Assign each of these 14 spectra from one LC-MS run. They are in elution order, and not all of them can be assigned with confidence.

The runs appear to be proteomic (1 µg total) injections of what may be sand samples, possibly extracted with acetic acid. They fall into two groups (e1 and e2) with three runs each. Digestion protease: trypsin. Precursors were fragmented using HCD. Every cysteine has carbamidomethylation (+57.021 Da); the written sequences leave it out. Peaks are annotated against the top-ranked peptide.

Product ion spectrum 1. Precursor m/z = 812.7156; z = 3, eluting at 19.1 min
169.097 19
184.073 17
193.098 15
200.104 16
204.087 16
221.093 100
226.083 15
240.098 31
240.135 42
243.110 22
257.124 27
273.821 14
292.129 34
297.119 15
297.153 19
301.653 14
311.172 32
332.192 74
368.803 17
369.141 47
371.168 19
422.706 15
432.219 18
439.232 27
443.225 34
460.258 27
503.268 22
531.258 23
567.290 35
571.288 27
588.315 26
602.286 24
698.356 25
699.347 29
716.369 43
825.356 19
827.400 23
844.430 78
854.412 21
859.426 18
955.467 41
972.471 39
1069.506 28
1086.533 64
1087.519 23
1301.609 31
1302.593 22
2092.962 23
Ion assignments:
ion	m/z
int. AP	169.097
a2	193.098
int. AQ	200.104
b2	221.093
int. APA	240.135
int. QN	243.110
int. QQ	257.124
b3	292.129
int. APAA	311.172
y3	332.192
b4-18	371.168
int. PAAAQ	439.232
y4-17	443.225
y4	460.258
b6	531.258
int. PAAAQQ	567.290
y5-17	571.288
y5	588.315
b7	602.286
y6-17	699.347
y6	716.369
y7-17	827.400
y7	844.430
y8-17	955.467
b10	972.471
y9-17	1069.506
y9	1086.533
y11	1301.609
Call: YGAPAAAQQNYSQNQQQQQGQK
Estimated confidence: secure, 99%
Stretches of unproven order: Y1-G2, P4-A6, Q8-N10, S12-Q13, N14-Q15, G20-K22

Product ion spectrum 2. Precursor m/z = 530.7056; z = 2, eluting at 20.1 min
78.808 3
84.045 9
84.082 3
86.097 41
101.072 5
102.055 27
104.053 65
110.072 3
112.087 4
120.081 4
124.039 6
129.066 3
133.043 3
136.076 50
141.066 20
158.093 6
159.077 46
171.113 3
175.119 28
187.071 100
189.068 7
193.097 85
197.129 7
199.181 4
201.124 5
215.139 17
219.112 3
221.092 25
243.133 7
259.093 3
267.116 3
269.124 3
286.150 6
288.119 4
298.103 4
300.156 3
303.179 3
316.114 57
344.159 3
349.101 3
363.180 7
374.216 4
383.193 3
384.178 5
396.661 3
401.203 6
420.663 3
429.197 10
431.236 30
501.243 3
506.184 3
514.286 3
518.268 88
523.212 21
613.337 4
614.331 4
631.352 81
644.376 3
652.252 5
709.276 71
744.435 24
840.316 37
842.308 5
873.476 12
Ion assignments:
ion	m/z
imm. E-18	84.045
imm. E	102.055
imm. M	104.053
imm. R-17	112.087
imm. C(cam)	133.043
imm. Y	136.076
y1-17	158.093
y1	175.119
a2	193.097
b2	221.092
int. CGM	349.101
y3	363.180
y7^2	420.663
y4-17	506.184
y4	523.212
y5	652.252
y6	709.276
y7	840.316
Call: GYMGECGMR
Estimated confidence: secure, 99%
Stretches of unproven order: G1-Y2, G7-M8
Further peaks fit a co-eluting peptide: GEEILSGAQR/2 at m/z 530.28, with b2 187.071, y2 303.179, b3 316.114, y3 374.216, b4 429.197, y4 431.236, y5 518.268, y6 631.352, y7 744.435, y8 873.476

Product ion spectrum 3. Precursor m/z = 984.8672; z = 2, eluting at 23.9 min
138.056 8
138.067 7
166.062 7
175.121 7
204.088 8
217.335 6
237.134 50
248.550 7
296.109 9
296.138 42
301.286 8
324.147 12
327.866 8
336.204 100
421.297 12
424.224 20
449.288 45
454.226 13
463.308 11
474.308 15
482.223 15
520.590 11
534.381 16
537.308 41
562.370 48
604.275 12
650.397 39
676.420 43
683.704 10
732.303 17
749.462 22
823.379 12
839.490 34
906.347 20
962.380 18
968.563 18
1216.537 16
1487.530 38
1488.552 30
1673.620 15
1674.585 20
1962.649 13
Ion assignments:
ion	m/z
y1	175.121
b3	296.138
a4	454.226
b4	482.223
b6	732.303
y8	962.380
y12	1487.530
y13	1673.620
Call: TGHWSYCDDDECGPNR
Estimated confidence: probable, 90%
Stretches of unproven order: T1-H3, S5-Y6, C7-D8, D9-N15

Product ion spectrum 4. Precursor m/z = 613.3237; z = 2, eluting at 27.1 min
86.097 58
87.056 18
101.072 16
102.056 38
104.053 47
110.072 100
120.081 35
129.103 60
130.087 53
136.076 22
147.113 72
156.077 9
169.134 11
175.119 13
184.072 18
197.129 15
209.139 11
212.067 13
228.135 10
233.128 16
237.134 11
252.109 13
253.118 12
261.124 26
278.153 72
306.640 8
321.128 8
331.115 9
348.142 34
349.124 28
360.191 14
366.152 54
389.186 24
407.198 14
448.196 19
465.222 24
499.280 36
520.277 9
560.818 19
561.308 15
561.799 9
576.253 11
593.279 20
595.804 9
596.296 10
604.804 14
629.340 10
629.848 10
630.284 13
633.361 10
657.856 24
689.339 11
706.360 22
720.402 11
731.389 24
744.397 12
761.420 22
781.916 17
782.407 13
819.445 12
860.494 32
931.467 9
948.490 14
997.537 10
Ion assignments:
ion	m/z
imm. L/I	86.097
a1	87.056
imm. Q	101.072
imm. E	102.056
imm. M	104.053
imm. H	110.072
y1-18	129.103
y1-17	130.087
y1	147.113
int. HV-28	209.139
b2-17	212.067
int. VQ	228.135
int. HV	237.134
int. NH	252.109
y2-17	261.124
y2	278.153
b3-18	348.142
b3-17	349.124
b3	366.152
y3-18	389.186
y3	407.198
b4-17	448.196
b4	465.222
y8^2	499.280
y4	520.277
b5-17	576.253
b5	593.279
parent-17^2	604.804
y5	633.361
b6-17	689.339
b6	706.360
y6-17	744.397
y6	761.420
b7	819.445
y7	860.494
b8-17	931.467
b8	948.490
y8	997.537
Call: NNHVQLLEMK
Estimated confidence: secure, 99%
Stretches of unproven order: none

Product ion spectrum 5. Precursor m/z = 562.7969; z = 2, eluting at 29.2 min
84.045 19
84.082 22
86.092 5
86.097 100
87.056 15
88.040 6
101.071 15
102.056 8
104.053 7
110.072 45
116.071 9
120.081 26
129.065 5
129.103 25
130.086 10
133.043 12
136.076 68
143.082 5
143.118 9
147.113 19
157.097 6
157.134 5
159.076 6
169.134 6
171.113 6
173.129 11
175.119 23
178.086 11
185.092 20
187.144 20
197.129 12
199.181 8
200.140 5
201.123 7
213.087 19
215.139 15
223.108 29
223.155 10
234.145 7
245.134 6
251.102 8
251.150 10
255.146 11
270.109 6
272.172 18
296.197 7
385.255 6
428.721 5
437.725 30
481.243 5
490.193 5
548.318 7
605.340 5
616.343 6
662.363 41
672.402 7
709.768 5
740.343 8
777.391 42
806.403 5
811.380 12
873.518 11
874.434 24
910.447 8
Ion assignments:
ion	m/z
imm. E-18	84.045
imm. K-17	84.082
imm. L/I	86.097
imm. D	88.040
imm. E	102.056
y1-18	129.103
y1-17	130.086
imm. Y	136.076
y1	147.113
a2	187.144
b2-18	197.129
b2	215.139
y2	234.145
b3-18	296.197
b5	548.318
y6	740.343
y7	811.380
y8	910.447
Call: ITVAYEDVSK
Estimated confidence: secure, 99%
Stretches of unproven order: I1-T2, E6-V8
Further peaks fit a co-eluting peptide: YSPDGGYIPR/2 at m/z 562.77, with y1 175.119, b2 251.102, y2 272.172, y3 385.255, y5 605.340, y6 662.363, y7 777.391

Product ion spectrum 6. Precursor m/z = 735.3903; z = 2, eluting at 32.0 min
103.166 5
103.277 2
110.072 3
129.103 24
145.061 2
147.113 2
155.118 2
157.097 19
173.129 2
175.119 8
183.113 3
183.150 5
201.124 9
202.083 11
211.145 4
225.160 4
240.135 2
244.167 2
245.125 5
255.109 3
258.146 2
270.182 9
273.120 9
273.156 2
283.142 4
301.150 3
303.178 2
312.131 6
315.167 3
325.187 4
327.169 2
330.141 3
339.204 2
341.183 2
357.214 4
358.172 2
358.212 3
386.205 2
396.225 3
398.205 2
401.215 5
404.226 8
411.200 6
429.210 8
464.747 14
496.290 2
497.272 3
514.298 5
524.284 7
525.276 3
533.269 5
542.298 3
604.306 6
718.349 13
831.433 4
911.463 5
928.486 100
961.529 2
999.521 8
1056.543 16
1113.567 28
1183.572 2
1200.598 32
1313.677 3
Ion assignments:
ion	m/z
a2	129.103
int. SG	145.061
b2	157.097
int. LS-28	173.129
y1	175.119
int. LS-18	183.113
int. PL-28	183.150
int. LS	201.124
int. SGG	202.083
int. PL	211.145
int. LSG-18	240.135
int. LSG	258.146
b3	270.182
int. SGGA	273.120
int. GGAP	283.142
y2	303.178
int. LSGG	315.167
int. PLN	325.187
b4-18	339.204
b4	357.214
b5-18	396.225
y3	404.226
y8^2	464.747
a7	514.298
b7-18	524.284
y4	533.269
b7	542.298
y5	604.306
y6	718.349
y7	831.433
y8-17	911.463
y8	928.486
y9	999.521
y10	1056.543
y11	1113.567
y12-17	1183.572
y12	1200.598
y13	1313.677
Call: GVLSGGAPLNAETQR
Estimated confidence: secure, 99%
Stretches of unproven order: G1-V2

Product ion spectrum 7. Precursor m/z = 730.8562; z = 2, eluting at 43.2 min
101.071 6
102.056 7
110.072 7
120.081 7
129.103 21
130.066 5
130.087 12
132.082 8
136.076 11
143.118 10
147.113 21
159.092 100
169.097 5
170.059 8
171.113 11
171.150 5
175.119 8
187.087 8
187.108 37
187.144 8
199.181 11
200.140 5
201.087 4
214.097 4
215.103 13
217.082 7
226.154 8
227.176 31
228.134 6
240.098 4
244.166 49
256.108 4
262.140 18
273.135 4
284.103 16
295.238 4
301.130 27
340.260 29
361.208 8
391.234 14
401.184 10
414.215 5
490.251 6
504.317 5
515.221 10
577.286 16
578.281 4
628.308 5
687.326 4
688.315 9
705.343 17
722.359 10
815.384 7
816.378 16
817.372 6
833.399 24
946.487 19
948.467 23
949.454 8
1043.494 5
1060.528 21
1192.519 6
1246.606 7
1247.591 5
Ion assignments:
ion	m/z
imm. Q	101.071
imm. E	102.056
y1-18	129.103
y1-17	130.087
y1	147.113
imm. W	159.092
a2	187.108
int. NI-28	200.140
b2	215.103
int. SE	217.082
int. NI	228.134
y2	262.140
int. WN-28	273.135
int. WN	301.130
y3	361.208
b3	401.184
int. WNI	414.215
y4	490.251
b4	515.221
y5	577.286
b5	628.308
y6-18	687.326
y6-17	688.315
y6	705.343
y7-18	815.384
y7-17	816.378
y7	833.399
y8	946.487
y9-17	1043.494
y9	1060.528
y10	1246.606
Call: DVWNIQQSEVDK
Estimated confidence: secure, 99%
Stretches of unproven order: D1-V2

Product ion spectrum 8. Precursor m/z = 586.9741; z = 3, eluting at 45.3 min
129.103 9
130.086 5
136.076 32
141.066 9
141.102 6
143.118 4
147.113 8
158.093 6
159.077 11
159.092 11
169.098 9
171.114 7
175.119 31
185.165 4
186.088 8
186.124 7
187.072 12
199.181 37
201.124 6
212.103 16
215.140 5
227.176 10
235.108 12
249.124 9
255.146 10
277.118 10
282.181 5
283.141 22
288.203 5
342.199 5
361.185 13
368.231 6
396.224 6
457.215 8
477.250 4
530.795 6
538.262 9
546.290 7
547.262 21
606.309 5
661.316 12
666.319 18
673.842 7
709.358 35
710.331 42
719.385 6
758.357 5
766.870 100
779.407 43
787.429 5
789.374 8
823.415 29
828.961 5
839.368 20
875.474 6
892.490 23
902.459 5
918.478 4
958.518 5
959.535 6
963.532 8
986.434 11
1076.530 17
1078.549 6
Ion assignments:
ion	m/z
y1-17	158.093
y1	175.119
a2	199.181
b2	227.176
b3	342.199
int. DANR	457.215
y5	606.309
y11^2	673.842
y12^2	709.358
y6	719.385
y13-17^2	758.357
y13^2	766.870
y14^2	823.415
y9	1076.530
Call: LLDANRPMELTQAMR
Estimated confidence: secure, 99%
Stretches of unproven order: N5-R6, P7-E9, T11-M14
Further peaks fit a co-eluting peptide: ADFEYWGER/2 at m/z 586.76, with b2 187.072, y3 361.185, y4 547.262, y5 710.331, y6 839.368, y7 986.434

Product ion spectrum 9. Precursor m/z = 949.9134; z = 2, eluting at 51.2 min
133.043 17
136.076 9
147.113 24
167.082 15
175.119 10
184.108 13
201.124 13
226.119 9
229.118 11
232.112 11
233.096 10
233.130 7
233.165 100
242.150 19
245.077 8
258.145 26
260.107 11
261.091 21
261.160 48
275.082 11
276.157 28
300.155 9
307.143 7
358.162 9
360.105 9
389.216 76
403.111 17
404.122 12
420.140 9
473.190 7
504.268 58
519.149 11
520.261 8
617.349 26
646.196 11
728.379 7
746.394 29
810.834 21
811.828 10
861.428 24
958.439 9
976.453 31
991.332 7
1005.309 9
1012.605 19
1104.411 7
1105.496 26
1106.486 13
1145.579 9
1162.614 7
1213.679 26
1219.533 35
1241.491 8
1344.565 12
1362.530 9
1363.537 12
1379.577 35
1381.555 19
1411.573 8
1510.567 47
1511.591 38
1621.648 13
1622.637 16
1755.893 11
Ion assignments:
ion	m/z
imm. C(cam)	133.043
y1	147.113
int. ID-28	201.124
int. ID	229.118
int. QM-28	232.112
a2	233.165
int. LQ	242.150
int. ED	245.077
y2-18	258.145
int. QM	260.107
b2	261.160
int. CN	275.082
y2	276.157
int. DEI	358.162
int. EDD	360.105
b3	389.216
int. CNE	404.122
int. QMC	420.140
int. DDEI	473.190
y4	504.268
int. CNED	519.149
b4	520.261
y5	617.349
y6-18	728.379
y6	746.394
y13-18^2	810.834
y7	861.428
y8-18	958.439
y8	976.453
y9	1105.496
y10	1219.533
y11-17	1362.530
y11-17 M+1	1363.537
y11	1379.577
b12	1510.567
y13-17	1621.648
Call: FLQMCNEDDEIDLEK
Estimated confidence: secure, 99%
Stretches of unproven order: F1-L2

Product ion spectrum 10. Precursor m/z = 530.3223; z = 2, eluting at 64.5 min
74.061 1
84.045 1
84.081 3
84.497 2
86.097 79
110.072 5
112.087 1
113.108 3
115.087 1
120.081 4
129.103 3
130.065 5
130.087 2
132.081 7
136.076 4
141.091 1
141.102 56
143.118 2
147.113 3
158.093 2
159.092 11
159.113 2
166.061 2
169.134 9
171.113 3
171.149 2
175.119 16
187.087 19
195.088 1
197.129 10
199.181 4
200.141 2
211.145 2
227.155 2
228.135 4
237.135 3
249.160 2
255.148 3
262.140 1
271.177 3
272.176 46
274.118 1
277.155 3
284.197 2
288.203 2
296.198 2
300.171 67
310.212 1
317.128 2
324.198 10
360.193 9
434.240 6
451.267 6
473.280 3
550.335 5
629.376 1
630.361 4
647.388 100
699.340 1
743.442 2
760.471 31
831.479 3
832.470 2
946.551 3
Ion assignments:
ion	m/z
imm. L/I	86.097
imm. R-17	112.087
imm. Y	136.076
y1-17	158.093
imm. W	159.092
int. PV-28	169.134
y1	175.119
int. PV	197.129
int. IP	211.145
int. YL-28	249.160
y2-17	271.177
a2	272.176
int. YL	277.155
y2	288.203
b2	300.171
int. IPV	310.212
y5^2	324.198
int. PVY	360.193
y3-17	434.240
y3	451.267
int. IPVY	473.280
y4	550.335
y5-17	630.361
y5	647.388
y6-17	743.442
y6	760.471
y7	946.551
Call: LWIPVYLR
Estimated confidence: secure, 99%
Stretches of unproven order: none

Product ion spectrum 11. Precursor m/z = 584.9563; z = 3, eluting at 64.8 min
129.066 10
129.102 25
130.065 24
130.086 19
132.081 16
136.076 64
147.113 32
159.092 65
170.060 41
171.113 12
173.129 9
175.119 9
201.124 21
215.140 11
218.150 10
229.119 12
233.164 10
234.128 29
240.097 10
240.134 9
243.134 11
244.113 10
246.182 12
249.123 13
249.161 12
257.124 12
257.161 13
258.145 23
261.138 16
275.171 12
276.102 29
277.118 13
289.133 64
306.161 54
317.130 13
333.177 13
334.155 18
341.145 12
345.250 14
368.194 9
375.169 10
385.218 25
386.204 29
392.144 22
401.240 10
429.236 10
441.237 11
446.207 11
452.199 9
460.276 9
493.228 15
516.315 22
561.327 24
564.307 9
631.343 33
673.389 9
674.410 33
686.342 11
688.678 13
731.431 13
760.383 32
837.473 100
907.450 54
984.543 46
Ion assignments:
ion	m/z
y1-18	129.102
y1-17	130.086
y1	147.113
y2-18	257.161
y2-17	258.145
y2	275.171
b3	276.102
b4	375.169
y3-18	385.218
y3-17	386.204
int. FED	392.144
b5	446.207
y4	516.315
y5	631.343
y6	760.383
y7	907.450
Call: SGMVAAESIFEDIQQK
Estimated confidence: secure, 99%
Stretches of unproven order: S1-M3, A6-I9, I13-Q14

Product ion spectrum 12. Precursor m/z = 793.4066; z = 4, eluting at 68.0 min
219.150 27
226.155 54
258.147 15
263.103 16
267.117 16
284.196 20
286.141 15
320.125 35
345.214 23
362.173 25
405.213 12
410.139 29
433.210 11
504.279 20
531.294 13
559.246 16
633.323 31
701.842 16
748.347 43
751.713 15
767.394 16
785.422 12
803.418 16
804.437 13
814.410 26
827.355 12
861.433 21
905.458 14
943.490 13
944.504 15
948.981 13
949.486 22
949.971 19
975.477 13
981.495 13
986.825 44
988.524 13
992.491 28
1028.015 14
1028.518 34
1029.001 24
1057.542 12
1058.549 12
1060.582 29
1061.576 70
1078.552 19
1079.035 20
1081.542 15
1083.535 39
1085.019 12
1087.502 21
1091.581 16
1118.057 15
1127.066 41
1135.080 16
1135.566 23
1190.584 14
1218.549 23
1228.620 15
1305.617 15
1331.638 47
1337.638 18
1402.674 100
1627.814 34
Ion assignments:
ion	m/z
int. IGS	258.147
y4	504.279
y5	633.323
y12^2	701.842
y6	748.347
y14^2	814.410
y7	861.433
y26^3	986.825
y18-18^2	1057.542
y19^2	1135.080
y10	1190.584
y11	1305.617
y12	1402.674
y14	1627.814
Call: VIGSTEESVHFLMLPKPDESLIDETVER
Estimated confidence: probable, 90%
Stretches of unproven order: V1-I2, G3-V9, H10-L14, P15-K16, E19-L21, T25-R28

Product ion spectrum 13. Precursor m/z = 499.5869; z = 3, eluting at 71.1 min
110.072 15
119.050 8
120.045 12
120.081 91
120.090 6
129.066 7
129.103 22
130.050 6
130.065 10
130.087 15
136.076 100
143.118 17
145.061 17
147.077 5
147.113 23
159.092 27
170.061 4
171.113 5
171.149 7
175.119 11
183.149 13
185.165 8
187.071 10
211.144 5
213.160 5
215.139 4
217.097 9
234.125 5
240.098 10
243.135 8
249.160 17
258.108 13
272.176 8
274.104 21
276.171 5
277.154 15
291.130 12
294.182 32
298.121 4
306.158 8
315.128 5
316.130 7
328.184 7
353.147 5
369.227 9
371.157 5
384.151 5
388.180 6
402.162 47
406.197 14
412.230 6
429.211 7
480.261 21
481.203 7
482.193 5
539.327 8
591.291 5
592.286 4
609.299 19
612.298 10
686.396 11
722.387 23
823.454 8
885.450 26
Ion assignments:
ion	m/z
imm. F	120.081
y1-18	129.103
y1-17	130.087
imm. Y	136.076
b2	145.061
y1	147.113
imm. W	159.092
int. PL-28	183.149
int. GE	187.071
int. PL	211.144
int. LE-28	215.139
int. EQ-18	240.098
int. LE	243.135
int. EQ	258.108
b3	274.104
y2-18	276.171
y2-17	277.154
y2	294.182
int. EW-18	298.121
int. GEQ	315.128
int. EW	316.130
b4-18	384.151
b4	402.162
int. YLE	406.197
int. LEW	429.211
y3	480.261
b5-18	481.203
b5-17	482.193
y4-18	591.291
y4	609.299
b6	612.298
y5	722.387
y6	885.450
Call: SGEQPLYLEWFK
Estimated confidence: secure, 99%
Stretches of unproven order: S1-G2, P5-L6

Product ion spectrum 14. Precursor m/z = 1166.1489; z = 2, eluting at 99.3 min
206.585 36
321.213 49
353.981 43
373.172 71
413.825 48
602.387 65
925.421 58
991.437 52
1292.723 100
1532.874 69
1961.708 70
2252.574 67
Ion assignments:
ion	m/z
b4	373.172
y6	602.387
y14	1532.874
Call: ETAAILAEQIYDNALITAGLIK
Estimated confidence: uncertain, 60%